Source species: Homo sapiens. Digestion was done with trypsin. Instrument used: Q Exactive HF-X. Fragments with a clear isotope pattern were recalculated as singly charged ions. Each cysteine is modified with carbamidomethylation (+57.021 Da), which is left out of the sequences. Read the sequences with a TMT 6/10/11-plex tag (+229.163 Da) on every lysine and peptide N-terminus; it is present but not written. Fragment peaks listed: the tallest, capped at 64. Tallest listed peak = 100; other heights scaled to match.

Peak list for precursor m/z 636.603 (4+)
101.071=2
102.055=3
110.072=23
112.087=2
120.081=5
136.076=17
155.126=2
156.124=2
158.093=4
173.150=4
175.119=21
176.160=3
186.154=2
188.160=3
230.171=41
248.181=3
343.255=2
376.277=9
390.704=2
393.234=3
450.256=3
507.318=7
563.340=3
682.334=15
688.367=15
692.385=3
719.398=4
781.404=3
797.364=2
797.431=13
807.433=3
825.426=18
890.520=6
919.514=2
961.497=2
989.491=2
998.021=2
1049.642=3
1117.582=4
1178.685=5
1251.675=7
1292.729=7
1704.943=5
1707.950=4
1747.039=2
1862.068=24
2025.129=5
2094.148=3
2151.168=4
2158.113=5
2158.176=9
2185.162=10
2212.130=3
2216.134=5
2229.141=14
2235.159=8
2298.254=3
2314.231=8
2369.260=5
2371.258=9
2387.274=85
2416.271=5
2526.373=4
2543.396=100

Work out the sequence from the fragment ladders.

Neutral precursor mass: 2542.383 Da, from m/z 636.603 at charge 4+.

Series: y; read from: C-terminus; start: water plus a proton (19.018):
y1 175.119: +156.101 = R
y? 682.334: +507.215 = unidentified residues
y? 797.364: +115.030 = D
y? 1251.675: +454.311 = a gap consistent with K(+229.16) + P
y? 2094.148: +842.473 = unidentified residues
y? 2151.168: +57.020 = G
How far from the last y ion to MH+? 392.22 = Y with the terminal +229.16

b series, read from the N-terminus, beginning at a proton (1.007):
b1 393.234: +392.227 = Y with the terminal +229.16
b2 450.256: +57.022 = G
b3 563.340: +113.084 = L/I
b4 692.385: +129.045 = E
b5 1049.642: +357.257 = K(+229.16)
b6 1178.685: +129.043 = E
b7 1292.729: +114.044 = N
b9 1747.039: +454.310 = a gap consistent with K(+229.16) + P
b10 1862.068: +115.029 = D
b11 2025.129: +163.061 = Y
b12 2185.162: +160.033 = C(+57.02)
b13 2298.254: +113.092 = L/I
Subtract the last b ion from the whole peptide (MH+, less water): 227.13 = a gap consistent with A + R, or L/I + N, or Q + V

The complement of y 175.119 lies 71.02 from b 2298.254: A

From these steps alone: YGLEKEN[454.310 Da]DYCLAR. Read L as L or I.

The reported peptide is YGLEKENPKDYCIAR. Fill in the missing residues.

PK[TMT6plex] accounts for the 454.310 gap (calc. 454.311).
The whole peptide comes to 2542.382 Da, against 2542.383 measured.

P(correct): 99%
Annotation: Imm-E (102.06), Imm-R-NH3 (112.09), Imm-Y (136.08), y_1-NH3 (158.09), y_1 (175.12), intact tag (230.17), b_1 (393.23), b_2 (450.26), b_3 (563.34), y_5 (682.33), b_4 (692.39), y_6 (797.36), b_5 (1049.64), b_6 (1178.69), y_8 (1251.68), b_7 (1292.73), b_9 (1747.04), b_10 (1862.07), b_11 (2025.13), y_13 (2094.15), y_14 (2151.17), b_12 (2185.16), b_13 (2298.25), p (2543.40)